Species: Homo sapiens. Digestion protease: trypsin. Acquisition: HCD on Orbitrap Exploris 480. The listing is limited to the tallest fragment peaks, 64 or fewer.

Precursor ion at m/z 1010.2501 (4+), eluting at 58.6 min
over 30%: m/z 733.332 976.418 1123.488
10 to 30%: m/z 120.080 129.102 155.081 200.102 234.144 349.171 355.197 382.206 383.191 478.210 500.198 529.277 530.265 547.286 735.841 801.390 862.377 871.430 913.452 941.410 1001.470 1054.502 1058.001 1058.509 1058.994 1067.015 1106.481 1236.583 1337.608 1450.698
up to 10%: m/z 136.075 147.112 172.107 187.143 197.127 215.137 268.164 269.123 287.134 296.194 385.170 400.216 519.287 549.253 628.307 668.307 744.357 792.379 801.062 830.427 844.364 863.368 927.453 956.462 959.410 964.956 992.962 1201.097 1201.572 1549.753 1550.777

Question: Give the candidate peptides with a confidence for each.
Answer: QASLFPDEKEDNLLGTTC(+57.02)LIATAVITLFNEPSAEDSK
Assignment confidence: very strong, 99%

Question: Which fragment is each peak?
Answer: 147.112 [y_1] | 234.144 [y_2] | 349.171 [y_3] | 478.210 [y_4] | 549.253 [y_5] | 733.332 [y_7] | 862.377 [y_8] | 976.418 [y_9] | 1123.488 [y_10] | 1236.583 [y_11] | 1337.608 [y_12] | 1450.698 [y_13] | 1549.753 [y_14] | 200.102 [b_2] | 287.134 [b_3] | 400.216 [b_4] | 547.286 [b_5] | 744.357 [b_13^2+] | 1067.015 [b_19^2+] | 129.102 [y_1-H2O] | 844.364 [y_8-H2O] | 269.123 [b_3-H2O] | 382.206 [b_4-H2O] | 383.191 [b_4-NH3] | 529.277 [b_5-H2O] | 530.265 [b_5-NH3] | 735.841 [b_13-NH3^2+] | 792.379 [b_14-NH3^2+] | 1001.470 [b_18-H2O^2+] | 1058.001 [b_19-H2O^2+] | 1058.509 [b_19-NH3^2+] | 172.107 [a_2] | 519.287 [a_5] | 187.143 [int(IT-CO)] | 197.127 [int(IT-H2O)] | 215.137 [int(IT)] | 385.170 [int(EPSA)] | 500.198 [int(PSAED)] | 120.080 [Imm-F]

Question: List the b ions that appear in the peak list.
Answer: b2, b3, b4, b5, b13 and b19.

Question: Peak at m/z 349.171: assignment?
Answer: m/z 349.171 represents y_3, namely the last 3 residues (DSK), charge 1+.

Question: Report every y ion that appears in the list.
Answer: y1, y2, y3, y4, y5, y7, y8, y9, y10, y11, y12, y13 and y14.